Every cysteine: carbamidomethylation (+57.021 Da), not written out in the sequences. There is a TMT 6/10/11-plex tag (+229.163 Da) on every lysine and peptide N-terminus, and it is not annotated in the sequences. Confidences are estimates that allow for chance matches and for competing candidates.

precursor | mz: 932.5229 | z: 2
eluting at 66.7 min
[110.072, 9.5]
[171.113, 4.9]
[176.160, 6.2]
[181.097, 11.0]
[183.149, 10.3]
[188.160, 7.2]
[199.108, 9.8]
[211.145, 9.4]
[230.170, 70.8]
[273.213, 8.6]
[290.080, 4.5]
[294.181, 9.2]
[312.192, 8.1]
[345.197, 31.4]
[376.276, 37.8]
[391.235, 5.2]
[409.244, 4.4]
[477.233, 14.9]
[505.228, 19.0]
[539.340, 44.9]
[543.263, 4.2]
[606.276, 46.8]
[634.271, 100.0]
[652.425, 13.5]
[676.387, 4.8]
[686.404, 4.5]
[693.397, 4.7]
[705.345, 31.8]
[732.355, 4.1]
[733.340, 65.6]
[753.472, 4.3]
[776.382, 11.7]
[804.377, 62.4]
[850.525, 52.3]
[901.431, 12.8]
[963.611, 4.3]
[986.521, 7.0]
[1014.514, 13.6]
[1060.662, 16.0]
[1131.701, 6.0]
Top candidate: DCEVAPLPTIYK
Confidence: 99%
Chemical formula: C79[13C]8H140N16[15N]2O24S
Calculated monoisotopic mass: 1863.0218 Da
Precursor error: +5.1 ppm
Bonds covered: 11 of 11
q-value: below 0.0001
Protein's organism: Mus musculus
Measured neutral mass: 1863.031 Da
Stretches of unproven order: none
Fragment annotation: VA internal 171.113; PT-H2O internal 181.097; PL-CO internal 183.149; PT internal 199.108; PL internal 211.145; intact tag 230.170; CE internal 290.080; LPT-H2O internal 294.181; LPT internal 312.192; b(1) 345.197; y(1) 376.276; PLPT internal 409.244; a(2) 477.233; b(2) 505.228; y(2) 539.340; a(3) 606.276; b(3) 634.271; y(3) 652.425; a(4) 705.345; b(4) 733.340; y(4) 753.472; a(5) 776.382; b(5) 804.377; y(5) 850.525; b(6) 901.431; y(6) 963.611; a(7) 986.521; b(7) 1014.514; y(7) 1060.662; y(8) 1131.701

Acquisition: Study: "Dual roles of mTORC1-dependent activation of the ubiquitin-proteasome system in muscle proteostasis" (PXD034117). The sample was sourced from Mus musculus. Conditions of this sample: material: skeletal muscle. Proteins were subjected to digestion with trypsin. What were the spectra measured on? Q Exactive HF.